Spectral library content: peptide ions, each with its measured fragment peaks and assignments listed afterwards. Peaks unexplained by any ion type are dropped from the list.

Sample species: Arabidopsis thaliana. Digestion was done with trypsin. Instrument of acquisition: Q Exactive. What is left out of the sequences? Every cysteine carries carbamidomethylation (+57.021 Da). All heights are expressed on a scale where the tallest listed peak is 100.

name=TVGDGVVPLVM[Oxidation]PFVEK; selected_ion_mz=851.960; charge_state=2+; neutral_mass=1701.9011
m/z | Abund | annotation
---: | ---: | ---:
120.081 | 31.5 | imm(F)
129.103 | 19.5 | y1-H2O
147.114 | 10.1 | y1
173.129 | 52.9 | a2
183.113 | 7.5 | b2-H2O
183.150 | 8.6 | internal PL-CO
201.124 | 22.4 | b2
211.145 | 12.2 | internal PL
240.135 | 8.9 | b3-H2O
258.146 | 11.2 | b3
272.124 | 10.8 | internal VGD
310.215 | 8.3 | internal VPL
329.147 | 23.8 | internal VGDG
373.173 | 10.2 | b4
412.185 | 29.3 | b5-H2O
430.196 | 8.5 | b5
457.250 | 19.0 | internal PLVM[Oxidation]
501.270 | 17.6 | a6
511.254 | 46.0 | b6-H2O
529.264 | 17.0 | b6
610.321 | 11.1 | b7-H2O
619.348 | 59.5 | y5
702.384 | 15.5 | y6-CH4SO
766.385 | 19.5 | y6
801.456 | 11.0 | y7-CH4SO
865.462 | 11.6 | y7
1011.596 | 82.1 | y9-CH4SO
1075.590 | 100.0 | y9
1110.662 | 23.9 | y10-CH4SO
1174.666 | 26.0 | y10
Match probability: 0.99

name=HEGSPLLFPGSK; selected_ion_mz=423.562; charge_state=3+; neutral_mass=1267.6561
m/z | Abund | annotation
---: | ---: | ---:
120.082 | 68.4 | imm(F)
129.103 | 31.6 | y1-H2O
130.087 | 23.6 | y1-NH3
147.114 | 34.3 | y1
155.082 | 7.6 | internal PG
194.614 | 7.4 | y4^2+
216.134 | 6.3 | y2-H2O
234.146 | 13.8 | y2
242.114 | 11.1 | internal GSP
254.612 | 3.2 | b5^2+
267.110 | 16.1 | b2
291.168 | 16.3 | y3
370.210 | 12.6 | y4-H2O
388.221 | 100.0 | y4
393.153 | 35.1 | b4-H2O
411.164 | 69.3 | b4
517.279 | 7.9 | y5-H2O
535.292 | 27.9 | y5
593.306 | 9.1 | a6
603.291 | 7.0 | b6-H2O
621.302 | 38.8 | b6
648.376 | 13.3 | y6
734.394 | 12.3 | b7
Match probability: 0.99

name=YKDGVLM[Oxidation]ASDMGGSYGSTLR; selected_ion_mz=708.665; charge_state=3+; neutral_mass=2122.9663
m/z | Abund | annotation
---: | ---: | ---:
136.076 | 73.8 | imm(Y)
158.093 | 9.8 | y1-NH3
175.120 | 43.7 | y1
197.130 | 10.4 | internal TL-H2O
215.140 | 9.2 | internal TL
219.081 | 12.9 | internal M[Oxidation]A
244.131 | 4.9 | internal KD
261.127 | 9.8 | internal LM[Oxidation]
272.125 | 10.0 | internal DGV
274.103 | 8.3 | internal ASD
476.287 | 14.5 | y4
533.307 | 80.4 | y5
563.285 | 10.5 | b5
676.378 | 7.9 | b6
696.372 | 42.4 | y6
783.410 | 18.9 | y7
823.399 | 10.1 | b7
840.420 | 44.8 | y8
877.416 | 10.6 | b8-NH3
879.427 | 11.9 | y9-H2O
897.447 | 100.0 | y9
1028.493 | 17.7 | y10
1032.501 | 8.3 | b10-CH4SO
1096.500 | 13.3 | b10
1143.515 | 18.3 | y11
1230.534 | 5.0 | y12
1301.588 | 5.1 | y13
Match probability: 0.98

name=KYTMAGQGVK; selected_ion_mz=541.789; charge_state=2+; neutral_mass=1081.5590
m/z | Abund | annotation
---: | ---: | ---:
129.103 | 100.0 | y1-H2O
130.087 | 13.0 | y1-NH3
136.077 | 20.8 | imm(Y)
147.114 | 21.9 | y1
157.098 | 2.0 | internal GV
186.088 | 1.9 | internal GQ
233.096 | 1.6 | internal TM
246.183 | 1.8 | y2
274.156 | 5.8 | b2-H2O
275.140 | 6.6 | b2-NH3
292.167 | 10.5 | b2
303.205 | 9.0 | y3
314.147 | 1.5 | internal AGQG
414.239 | 1.5 | y4-NH3
431.262 | 1.7 | y4
488.287 | 14.3 | y5
532.783 | 2.4 | precursor-H2O^2+
533.277 | 7.0 | precursor-NH3^2+
559.325 | 17.6 | y6
690.364 | 17.6 | y7
773.402 | 5.2 | y8-H2O
780.379 | 1.5 | b7
791.412 | 56.8 | y8
820.381 | 1.8 | b8-NH3
837.399 | 3.7 | b8
936.465 | 6.4 | b9
954.477 | 35.6 | y9
Match probability: 0.99